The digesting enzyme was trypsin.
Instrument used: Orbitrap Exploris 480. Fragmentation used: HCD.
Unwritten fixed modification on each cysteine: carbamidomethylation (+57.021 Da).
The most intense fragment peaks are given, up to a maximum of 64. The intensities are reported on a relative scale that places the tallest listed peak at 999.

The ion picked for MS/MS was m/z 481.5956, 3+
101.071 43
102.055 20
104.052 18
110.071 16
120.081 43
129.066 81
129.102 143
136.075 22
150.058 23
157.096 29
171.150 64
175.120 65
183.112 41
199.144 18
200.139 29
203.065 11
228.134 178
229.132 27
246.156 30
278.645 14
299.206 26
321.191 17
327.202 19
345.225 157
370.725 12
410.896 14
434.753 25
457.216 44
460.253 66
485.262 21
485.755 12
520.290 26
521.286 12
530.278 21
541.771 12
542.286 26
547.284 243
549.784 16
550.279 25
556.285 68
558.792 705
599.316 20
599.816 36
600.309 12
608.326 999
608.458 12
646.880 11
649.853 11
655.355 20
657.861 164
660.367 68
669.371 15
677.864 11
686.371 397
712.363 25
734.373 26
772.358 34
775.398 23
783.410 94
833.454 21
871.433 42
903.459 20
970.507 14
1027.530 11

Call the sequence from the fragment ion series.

Since the precursor at m/z 481.5956 has charge 3+, its neutral mass is 1441.765 Da.

y ladder (C-terminus first), start = water + proton (19.018):
y1 175.120: +156.102 = R
y2 246.156: +71.036 = A
y3 345.225: +99.069 = V
y4 460.253: +115.028 = D
y5 547.284: +87.031 = S
y6 660.367: +113.083 = L/I
y7 775.398: +115.031 = D
y8 903.459: +128.061 = Q
Remainder from the last y ion to MH+: 539.31 = residues left unassigned

b ions in order from the N-terminus, measured from a proton (1.007):
b ion 129.066: +128.059 = possibly Q, or A + G (order not shown)
b ion 228.134: +99.068 = V
b ion 327.202: +99.068 = V
b ion 783.410: +456.208 = residues left unassigned

Given the precursor mass, the b ion at 327.202 and the y ion at 903.459 break bonds that are 213.12 apart: possibly G + R, or N + V (order not shown)

Result: [128.059]VV[213.12]QDLSDVAR, incomplete where a mass is shown. Leu and Ile weigh the same, so both are written L.

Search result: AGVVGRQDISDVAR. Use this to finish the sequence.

The gap of 128.059 is AG, calculated 128.059.
The gap of 213.12 is GR, calculated 213.123.
Its calculated mass is 1441.764 Da, and the precursor gives 1441.765.

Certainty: high, 99%
Marked peaks: 101.07: a2, 129.07: b2, 129.10: int. GV-CO, 157.10: int. GV, 171.15: int. VV-CO, 175.12: y1, 199.14: int. VV, 200.14: a3, 203.07: int. SD, 228.13: b3, 229.13: y2-NH3, 246.16: y2, 299.21: a4, 327.20: b4, 345.23: y3, 457.22: int. GRQD, 460.25: y4, 530.28: y9++, 547.28: y5, 549.78: b11++, 550.28: y10-NH3++, 558.79: y10++, 599.32: b12++, 599.82: y11-NH3++, 608.33: y11++, 657.86: y12++, 660.37: y6, 677.86: y13-NH3++, 686.37: y13++, 775.40: y7, 783.41: b8, 903.46: y8